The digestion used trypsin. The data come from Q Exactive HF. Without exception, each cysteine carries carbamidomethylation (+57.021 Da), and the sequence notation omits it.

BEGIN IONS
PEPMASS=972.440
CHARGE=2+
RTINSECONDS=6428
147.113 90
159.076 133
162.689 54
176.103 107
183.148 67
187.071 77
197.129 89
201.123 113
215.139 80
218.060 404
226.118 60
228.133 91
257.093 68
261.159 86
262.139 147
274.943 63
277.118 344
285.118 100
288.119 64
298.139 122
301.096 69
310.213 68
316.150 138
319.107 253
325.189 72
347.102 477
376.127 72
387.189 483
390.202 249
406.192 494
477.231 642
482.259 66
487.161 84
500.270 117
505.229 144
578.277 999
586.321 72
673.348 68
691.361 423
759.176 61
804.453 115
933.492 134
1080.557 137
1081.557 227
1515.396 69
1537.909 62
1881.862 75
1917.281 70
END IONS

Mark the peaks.
147.11 y(1)
262.14 y(2)
406.19 y(4)
477.23 y(5)
578.28 y(6)
691.36 y(7)
804.45 y(8)
933.49 y(9)
1080.56 y(10)
159.08 b(2)
319.11 b(3)
376.13 b(4)
673.35 y(7)-18
301.10 b(3)-18
487.16 b(5)-18
187.07 GE internal
197.13 LT-18 internal
215.14 LT internal
218.06 GC internal
261.16 LF internal
277.12 FE internal
347.10 CGE internal
390.20 LFE internal
505.23 DLFE internal

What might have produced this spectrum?
TGCGEMDLFEILTAGSDK, probability 99%

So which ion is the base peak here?
m/z 578.277, ion y(6), the last 6 residues (TAGSDK), charge 1+.

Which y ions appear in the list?
y1, y2, y4, y5, y6, y7, y8, y9 and y10.

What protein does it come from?
Probable circularly permuted 1,3-beta-glucanase TOS1 (TOS1, P38288), residues 368 to 385.